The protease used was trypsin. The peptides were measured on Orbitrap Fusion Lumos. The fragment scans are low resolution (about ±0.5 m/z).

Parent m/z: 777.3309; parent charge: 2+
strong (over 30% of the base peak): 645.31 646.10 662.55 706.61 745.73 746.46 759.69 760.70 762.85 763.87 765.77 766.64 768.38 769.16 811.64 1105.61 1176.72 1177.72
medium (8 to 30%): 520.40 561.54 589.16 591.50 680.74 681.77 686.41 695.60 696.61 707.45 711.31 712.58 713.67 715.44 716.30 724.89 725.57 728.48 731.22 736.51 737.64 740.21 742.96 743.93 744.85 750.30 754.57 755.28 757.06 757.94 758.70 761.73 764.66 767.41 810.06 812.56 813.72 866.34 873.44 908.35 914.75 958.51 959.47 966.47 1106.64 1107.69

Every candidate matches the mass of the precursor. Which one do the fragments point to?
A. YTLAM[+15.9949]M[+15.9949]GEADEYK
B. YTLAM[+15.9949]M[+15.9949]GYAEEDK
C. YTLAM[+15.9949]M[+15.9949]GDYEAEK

B, which is YTLAM[+15.9949]M[+15.9949]GYAEEDK. Count of matched b and y ions: 9 for A, 11 for B and 9 for C.

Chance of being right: 0.99
Ions assigned: y4 = 520.40, y5 = 591.50, y6 = 754.57, y7 = 811.64, y8 = 958.51, y9 = 1105.61, y10 = 1176.72, y10²⁺ = 589.16, y11²⁺ = 645.31, y6-H2O = 736.51, b6-H2O = 725.57, precursor-H2O²⁺ = 768.38, y7 M+1 = 812.56, y8 M+1 = 959.47, y9 M+1 = 1106.64, y10 M+1 = 1177.72